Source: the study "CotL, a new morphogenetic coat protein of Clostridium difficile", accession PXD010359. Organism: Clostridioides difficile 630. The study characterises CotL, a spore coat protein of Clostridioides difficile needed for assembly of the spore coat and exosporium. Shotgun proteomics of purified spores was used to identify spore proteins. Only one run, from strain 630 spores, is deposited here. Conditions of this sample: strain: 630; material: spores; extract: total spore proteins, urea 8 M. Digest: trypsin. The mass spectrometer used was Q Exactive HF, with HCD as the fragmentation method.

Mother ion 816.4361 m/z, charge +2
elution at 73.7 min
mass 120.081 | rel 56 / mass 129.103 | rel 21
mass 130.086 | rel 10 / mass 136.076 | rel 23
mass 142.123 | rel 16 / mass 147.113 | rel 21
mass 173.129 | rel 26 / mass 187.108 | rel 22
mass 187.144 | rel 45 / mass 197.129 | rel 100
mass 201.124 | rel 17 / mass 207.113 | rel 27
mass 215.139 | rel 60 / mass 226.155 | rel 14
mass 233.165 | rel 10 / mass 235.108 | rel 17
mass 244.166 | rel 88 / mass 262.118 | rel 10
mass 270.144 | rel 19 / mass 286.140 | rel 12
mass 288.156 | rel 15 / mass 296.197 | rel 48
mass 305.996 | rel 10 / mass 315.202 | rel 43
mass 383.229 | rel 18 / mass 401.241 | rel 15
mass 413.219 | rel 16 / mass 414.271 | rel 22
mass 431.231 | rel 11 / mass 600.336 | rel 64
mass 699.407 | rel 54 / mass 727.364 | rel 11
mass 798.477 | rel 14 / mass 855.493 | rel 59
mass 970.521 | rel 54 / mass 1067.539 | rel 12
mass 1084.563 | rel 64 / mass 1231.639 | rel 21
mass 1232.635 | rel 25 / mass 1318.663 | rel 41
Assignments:
imm. F	120.081
y(1)-H2O	129.103
y(1)-NH3	130.086
y(1)	147.113
int TV-CO	173.129
int VS	187.108
a(2)	187.144
b(2)-H2O	197.129
int TV	201.124
int SF-CO	207.113
b(2)	215.139
y(2)-H2O	226.155
int SF	235.108
y(2)	244.166
int FN	262.118
int TVS-H2O	270.144
int VGE	286.140
int TVS	288.156
b(3)-H2O	296.197
y(3)	315.202
b(4)-H2O	383.229
b(4)	401.241
y(4)	414.271
y(6)	600.336
y(7)	699.407
y(8)	798.477
y(9)	855.493
y(10)	970.521
y(11)-NH3	1067.539
y(11)	1084.563
y(12)	1231.639
y(12) 13C	1232.635
y(13)	1318.663
Shortlist:
* ITVSFNDGVVGEVAPK | 0.99
Modifications: none; Chemical formula: C73H118N18O24; Calculated monoisotopic mass: 1630.8566 Da; Protein: Precursor of the S-layer proteins (slpA, Q183M8); Residues: 58-73; Protein's organism: Clostridioides difficile; Neutral mass: 1630.858 Da